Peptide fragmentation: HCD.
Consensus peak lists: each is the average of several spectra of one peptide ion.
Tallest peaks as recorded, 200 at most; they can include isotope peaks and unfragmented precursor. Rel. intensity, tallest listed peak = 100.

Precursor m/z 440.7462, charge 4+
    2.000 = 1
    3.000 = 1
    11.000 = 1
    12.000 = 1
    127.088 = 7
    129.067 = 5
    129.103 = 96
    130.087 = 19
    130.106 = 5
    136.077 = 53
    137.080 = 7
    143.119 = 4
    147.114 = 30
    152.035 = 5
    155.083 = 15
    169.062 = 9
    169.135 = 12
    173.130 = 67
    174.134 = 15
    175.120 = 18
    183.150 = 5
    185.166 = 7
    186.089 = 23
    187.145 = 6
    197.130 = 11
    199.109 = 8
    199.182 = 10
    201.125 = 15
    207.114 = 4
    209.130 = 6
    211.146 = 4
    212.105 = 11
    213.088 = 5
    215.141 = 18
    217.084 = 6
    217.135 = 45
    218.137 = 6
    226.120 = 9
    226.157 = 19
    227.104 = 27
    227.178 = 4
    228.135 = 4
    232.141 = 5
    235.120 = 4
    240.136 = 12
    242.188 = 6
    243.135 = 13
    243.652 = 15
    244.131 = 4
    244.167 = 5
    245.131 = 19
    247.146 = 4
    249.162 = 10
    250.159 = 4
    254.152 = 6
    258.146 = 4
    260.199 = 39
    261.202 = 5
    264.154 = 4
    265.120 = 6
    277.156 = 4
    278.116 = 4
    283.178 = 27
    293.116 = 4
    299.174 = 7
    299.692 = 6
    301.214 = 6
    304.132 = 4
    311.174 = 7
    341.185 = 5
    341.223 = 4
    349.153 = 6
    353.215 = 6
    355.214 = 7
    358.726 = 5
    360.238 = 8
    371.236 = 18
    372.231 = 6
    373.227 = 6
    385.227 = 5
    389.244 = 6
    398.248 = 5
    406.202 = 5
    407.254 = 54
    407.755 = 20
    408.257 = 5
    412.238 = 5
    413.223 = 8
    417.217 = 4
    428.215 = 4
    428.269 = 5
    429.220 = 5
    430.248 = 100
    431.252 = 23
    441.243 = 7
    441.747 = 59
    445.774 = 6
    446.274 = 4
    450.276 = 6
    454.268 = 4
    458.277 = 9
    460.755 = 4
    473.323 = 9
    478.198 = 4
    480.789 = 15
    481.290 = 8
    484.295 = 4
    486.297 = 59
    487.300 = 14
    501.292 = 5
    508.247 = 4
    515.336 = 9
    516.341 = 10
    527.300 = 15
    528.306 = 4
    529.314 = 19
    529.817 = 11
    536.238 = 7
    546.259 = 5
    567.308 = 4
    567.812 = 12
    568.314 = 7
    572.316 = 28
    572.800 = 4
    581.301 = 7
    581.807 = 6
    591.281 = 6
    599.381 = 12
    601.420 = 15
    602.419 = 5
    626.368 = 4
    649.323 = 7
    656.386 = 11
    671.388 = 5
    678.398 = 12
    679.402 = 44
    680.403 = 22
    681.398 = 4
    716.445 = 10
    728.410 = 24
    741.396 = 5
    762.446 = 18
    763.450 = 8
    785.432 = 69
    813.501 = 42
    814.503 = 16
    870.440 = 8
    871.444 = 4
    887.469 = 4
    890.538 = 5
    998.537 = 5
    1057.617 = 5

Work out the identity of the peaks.
y1 +K at 147.114, y2 +L at 260.199, y3 +E at 389.244, y4 +P at 486.297, y4²⁺ at 243.652, y5 +L at 599.381, y6 +Y at 762.446, y7 +K at 890.538, y7²⁺ at 445.774, y9²⁺ +DE at 567.812, b2 +KP at 226.157, b3 +F at 373.227, b4 +G at 430.248, b5 +P at 527.300, b5²⁺ at 264.154, b6 +V at 626.368, b7 +D at 741.396, b8 +E at 870.440, b9 +K at 998.537, b10²⁺ +Y at 581.301, y1-H2O at 129.103, y1-NH3 at 130.087, y2-H2O at 242.188, y3-H2O at 371.236, y8-H2O²⁺ at 501.292, b2-NH3 at 209.130, b3-H2O at 355.214, b4-H2O at 412.238, b4-NH3 at 413.223, b4-NH3²⁺ at 207.114, GPV internal at 254.152, DEKY internal at 536.238, Imm-Y at 136.077, y1-H2O isotope at 130.106, Imm-Y isotope at 137.080, y2 isotope at 261.202, b4 isotope at 431.252, y7²⁺ isotope at 446.274, y4 isotope at 487.300, b5 isotope at 528.306, y9²⁺ isotope at 568.314, b10²⁺ isotope at 581.807, y6 isotope at 763.450, b8 isotope at 871.444

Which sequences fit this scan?
KPFGPVDEKYLPELK
Conf.: 99%

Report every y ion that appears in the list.
y1, y2, y3, y4, y5, y6, y7 and y9.